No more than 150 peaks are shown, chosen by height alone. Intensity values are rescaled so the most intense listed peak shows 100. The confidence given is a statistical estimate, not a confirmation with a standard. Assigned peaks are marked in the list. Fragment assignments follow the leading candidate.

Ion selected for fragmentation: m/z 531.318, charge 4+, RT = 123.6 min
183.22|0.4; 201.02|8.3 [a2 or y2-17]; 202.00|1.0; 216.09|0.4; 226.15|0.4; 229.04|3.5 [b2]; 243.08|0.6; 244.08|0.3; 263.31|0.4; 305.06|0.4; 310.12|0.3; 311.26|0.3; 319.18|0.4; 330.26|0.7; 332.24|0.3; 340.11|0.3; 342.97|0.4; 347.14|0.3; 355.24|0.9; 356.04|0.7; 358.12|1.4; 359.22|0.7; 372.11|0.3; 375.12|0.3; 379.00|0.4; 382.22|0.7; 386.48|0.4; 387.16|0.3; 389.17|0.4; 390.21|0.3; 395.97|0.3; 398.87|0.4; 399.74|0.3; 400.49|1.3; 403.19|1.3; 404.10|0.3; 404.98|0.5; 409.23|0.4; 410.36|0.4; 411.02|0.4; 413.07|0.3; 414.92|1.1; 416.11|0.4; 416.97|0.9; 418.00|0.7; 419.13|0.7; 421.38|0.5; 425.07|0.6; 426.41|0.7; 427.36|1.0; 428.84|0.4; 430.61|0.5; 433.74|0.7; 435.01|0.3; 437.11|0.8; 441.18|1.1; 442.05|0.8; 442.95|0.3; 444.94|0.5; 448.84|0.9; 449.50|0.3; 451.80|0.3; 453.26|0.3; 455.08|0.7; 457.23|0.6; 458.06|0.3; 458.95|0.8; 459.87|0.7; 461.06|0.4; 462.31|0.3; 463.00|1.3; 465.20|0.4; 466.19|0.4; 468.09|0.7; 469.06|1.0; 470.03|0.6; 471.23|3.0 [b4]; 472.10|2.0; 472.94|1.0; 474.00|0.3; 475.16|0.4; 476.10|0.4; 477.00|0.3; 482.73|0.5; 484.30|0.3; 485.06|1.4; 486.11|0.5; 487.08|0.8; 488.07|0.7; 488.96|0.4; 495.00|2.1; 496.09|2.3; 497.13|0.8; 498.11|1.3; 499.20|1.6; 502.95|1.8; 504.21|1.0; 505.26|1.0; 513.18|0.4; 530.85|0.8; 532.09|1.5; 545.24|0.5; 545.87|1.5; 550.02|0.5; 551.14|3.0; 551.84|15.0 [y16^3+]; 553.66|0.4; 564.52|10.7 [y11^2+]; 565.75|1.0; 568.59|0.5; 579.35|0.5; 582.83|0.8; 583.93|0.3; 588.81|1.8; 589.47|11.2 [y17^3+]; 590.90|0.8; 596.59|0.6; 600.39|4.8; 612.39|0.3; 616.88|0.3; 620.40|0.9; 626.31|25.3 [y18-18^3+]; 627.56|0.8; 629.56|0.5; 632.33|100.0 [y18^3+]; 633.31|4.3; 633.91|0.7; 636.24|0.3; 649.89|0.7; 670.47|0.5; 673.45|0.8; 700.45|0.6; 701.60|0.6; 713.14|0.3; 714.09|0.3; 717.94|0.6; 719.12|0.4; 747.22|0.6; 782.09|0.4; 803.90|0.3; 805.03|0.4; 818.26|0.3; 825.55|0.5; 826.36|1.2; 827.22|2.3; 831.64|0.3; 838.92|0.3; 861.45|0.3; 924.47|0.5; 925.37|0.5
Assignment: DIELPEKVASVIKALLANKA
Reliability: highly likely, 90%
Calculated mass: 2121.2409 Da
Share of listed intensity explained: 63%
Bond coverage: 4 of 19
Source protein: Pentafunctional AROM polypeptide (aro1, Q9P7R0)
Position in protein: 1492-1511
Species: Schizosaccharomyces pombe
Neutral mass: 2121.243 Da
Residues the ladder does not order: D1-I2, P5-A9, S10-A20

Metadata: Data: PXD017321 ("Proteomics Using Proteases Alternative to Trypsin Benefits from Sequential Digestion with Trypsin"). The sample was obtained from Schizosaccharomyces pombe OY26. Instrument: LTQ Orbitrap Elite (fragmentation by CID). MS2 resolution: low (0.5 m/z tolerance).